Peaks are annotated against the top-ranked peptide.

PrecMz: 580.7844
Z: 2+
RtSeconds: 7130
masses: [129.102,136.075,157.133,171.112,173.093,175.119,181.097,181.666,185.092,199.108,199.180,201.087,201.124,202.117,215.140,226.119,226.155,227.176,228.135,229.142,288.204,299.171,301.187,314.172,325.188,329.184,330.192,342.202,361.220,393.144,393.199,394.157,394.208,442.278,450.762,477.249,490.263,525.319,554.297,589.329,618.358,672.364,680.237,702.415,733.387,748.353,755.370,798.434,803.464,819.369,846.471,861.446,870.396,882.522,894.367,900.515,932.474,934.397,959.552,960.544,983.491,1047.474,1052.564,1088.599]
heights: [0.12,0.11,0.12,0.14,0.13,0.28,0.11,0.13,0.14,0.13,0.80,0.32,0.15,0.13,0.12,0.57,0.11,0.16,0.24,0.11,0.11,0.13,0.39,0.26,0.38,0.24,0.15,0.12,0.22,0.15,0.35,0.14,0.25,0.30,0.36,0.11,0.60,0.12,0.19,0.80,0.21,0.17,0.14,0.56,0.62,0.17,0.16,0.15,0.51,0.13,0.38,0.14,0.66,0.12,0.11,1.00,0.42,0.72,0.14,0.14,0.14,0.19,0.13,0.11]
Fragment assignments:
| m/z | ion |
|---|---|
| 175.119 | y1 |
| 199.180 | a2 |
| 227.176 | b2 |
| 342.202 | b3 |
| 442.278 | y4 |
| 755.370 | y7-CH4SO |
| 819.369 | y7 |
| 870.396 | y8-CH4SO |
| 934.397 | y8 |
| 1047.474 | y9 |
Proposed peptide: LLDDDM(ox)PLGR, probability 99%
Formula: C48H81N13O18S
Calculated monoisotopic mass: 1159.5543 Da
Precursor error: -0.1 ppm
Share of listed intensity explained: 21%
Bond coverage: 5 of 9
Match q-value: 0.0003
From protein: Uncharacterized protein (Rv0756c, P71813)
Taxon: Mycobacterium tuberculosis

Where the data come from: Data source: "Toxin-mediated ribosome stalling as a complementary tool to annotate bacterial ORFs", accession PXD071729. Species of origin: Mycobacterium tuberculosis H37Rv. enzyme=trypsin. The instrument used was Orbitrap Eclipse.